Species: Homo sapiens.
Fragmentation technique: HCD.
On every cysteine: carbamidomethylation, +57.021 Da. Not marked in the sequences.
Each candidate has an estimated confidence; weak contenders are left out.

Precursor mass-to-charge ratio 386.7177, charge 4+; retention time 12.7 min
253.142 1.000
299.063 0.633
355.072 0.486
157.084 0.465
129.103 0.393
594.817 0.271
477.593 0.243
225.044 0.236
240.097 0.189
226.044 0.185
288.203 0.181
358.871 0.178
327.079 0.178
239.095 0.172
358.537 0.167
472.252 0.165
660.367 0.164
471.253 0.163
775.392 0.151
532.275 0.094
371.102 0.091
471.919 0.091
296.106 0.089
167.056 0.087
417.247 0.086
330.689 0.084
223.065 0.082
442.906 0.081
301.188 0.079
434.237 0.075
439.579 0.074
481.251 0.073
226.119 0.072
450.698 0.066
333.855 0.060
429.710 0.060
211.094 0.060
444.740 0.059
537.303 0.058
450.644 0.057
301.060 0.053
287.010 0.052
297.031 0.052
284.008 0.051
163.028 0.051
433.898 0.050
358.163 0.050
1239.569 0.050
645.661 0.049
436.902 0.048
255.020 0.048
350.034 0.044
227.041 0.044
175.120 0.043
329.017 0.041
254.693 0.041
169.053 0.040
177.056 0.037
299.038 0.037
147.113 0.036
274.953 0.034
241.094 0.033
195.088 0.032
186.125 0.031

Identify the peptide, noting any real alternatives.
LNKDGKLDKDEIR, probability 99%

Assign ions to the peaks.
y1 = 175.120, y2 = 288.203, y5++ = 330.689, int DEI = 358.163, y9+++ = 358.537, y9+++ M+1 = 358.871, y3 = 417.247, b8-NH3++ = 434.237, y11+++ = 439.579, y7++ = 444.740, b4 = 471.253, y12+++ = 477.593, y4 = 532.275, y9++ = 537.303, y10++ = 594.817, y5 = 660.367, y6 = 775.392